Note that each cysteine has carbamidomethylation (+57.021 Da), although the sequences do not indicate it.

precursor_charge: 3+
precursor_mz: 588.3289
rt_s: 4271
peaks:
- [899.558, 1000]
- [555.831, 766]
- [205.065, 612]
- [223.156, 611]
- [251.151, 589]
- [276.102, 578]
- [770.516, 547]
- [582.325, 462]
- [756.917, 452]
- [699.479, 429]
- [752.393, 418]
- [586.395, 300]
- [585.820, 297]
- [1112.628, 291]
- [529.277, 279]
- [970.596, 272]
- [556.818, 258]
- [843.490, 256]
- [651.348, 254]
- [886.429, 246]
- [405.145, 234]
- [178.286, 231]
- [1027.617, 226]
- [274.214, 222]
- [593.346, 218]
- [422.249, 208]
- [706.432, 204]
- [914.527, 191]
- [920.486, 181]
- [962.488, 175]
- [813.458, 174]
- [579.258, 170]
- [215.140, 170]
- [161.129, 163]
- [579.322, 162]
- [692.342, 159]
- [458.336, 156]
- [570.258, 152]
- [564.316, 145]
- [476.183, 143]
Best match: HIELASPTAHIWFLK
Certainty: 0.99
Molecular formula: C85H127N21O20
Explained intensity: 44%
Cleavages seen: 9 of 14
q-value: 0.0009
From protein: DNA-directed RNA polymerase subunit beta' (rpoC, P0A8T8)
Species: Escherichia coli
Peptide ends: one end was not made by the enzyme
Residues the ladder does not order: E3-A5, P7-T8, W12-F13, L14-K15
Labelled peaks: a2 = 223.156; b2 = 251.151; precursor-H2O+++ = 582.325; y13++ = 756.917; b13++ = 752.393; b11++ = 585.820; y9 = 1112.628; b10++ = 529.277; y9++ = 556.818; y6 = 843.490; b6 = 651.348; y4 = 593.346; y6++ = 422.249; y5 = 706.432; y7 = 914.527; b9 = 920.486; y14++ = 813.458; b5 = 564.316

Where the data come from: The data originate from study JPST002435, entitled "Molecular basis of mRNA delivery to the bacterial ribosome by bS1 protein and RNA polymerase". Sample species: Escherichia coli. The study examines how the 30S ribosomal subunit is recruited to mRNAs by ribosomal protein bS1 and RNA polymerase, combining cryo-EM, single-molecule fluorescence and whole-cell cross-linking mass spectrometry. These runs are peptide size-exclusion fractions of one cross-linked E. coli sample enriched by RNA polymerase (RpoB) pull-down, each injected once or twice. The sample: fraction: peptide SEC fraction 10. The peptides come from proteins digested with trypsin. Tandem mass spectra were obtained on Orbitrap Fusion Lumos by means of HCD fragmentation.